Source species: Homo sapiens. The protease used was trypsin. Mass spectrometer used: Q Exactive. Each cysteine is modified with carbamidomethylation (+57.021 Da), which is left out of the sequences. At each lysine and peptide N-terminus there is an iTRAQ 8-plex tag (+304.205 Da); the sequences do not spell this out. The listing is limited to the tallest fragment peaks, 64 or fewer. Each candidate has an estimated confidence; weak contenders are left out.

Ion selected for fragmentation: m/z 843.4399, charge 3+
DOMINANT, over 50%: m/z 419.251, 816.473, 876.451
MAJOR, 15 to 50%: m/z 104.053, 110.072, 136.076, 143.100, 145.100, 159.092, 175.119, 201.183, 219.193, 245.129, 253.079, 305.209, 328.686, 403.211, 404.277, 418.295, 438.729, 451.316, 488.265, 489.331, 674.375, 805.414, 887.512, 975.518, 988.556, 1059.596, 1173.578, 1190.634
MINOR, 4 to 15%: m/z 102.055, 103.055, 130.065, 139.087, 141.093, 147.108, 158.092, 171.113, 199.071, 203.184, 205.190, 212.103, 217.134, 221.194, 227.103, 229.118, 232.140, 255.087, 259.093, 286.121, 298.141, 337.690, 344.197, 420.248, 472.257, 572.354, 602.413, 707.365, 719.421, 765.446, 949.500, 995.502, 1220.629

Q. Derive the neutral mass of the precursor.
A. Using (m/z − 1.00728) × 3, the mass is 2527.298 Da.

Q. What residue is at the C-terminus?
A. It is arginine (R).

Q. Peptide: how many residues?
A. 21 amino acid residues.

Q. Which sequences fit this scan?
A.
1. NPSAMAVESFMATAPFVQIGR, probability 0.90

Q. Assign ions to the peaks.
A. 816.473 is y7+; 876.451 is b6+; 419.251 is b1+; 674.375 is b4+; 805.414 is b5+; 104.053 is imm(M); 175.119 is y1+; 988.556 is y9+; 1059.596 is y10+; 245.129 is internal PF; 887.512 is y8+; 1173.578 is b9-H2O+; 975.518 is b7+; 1190.634 is y11+; 217.134 is internal PF-CO; 719.421 is y6+; 472.257 is internal PFVQ; 102.055 is imm(E); 232.140 is y2+; 229.118 is internal VE; 171.113 is internal AV; 572.354 is y5+; 344.197 is internal PFV; 158.092 is y1-NH3+

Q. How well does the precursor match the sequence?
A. Taking 843.4363 as the calculated m/z, the error equals +4.3 ppm.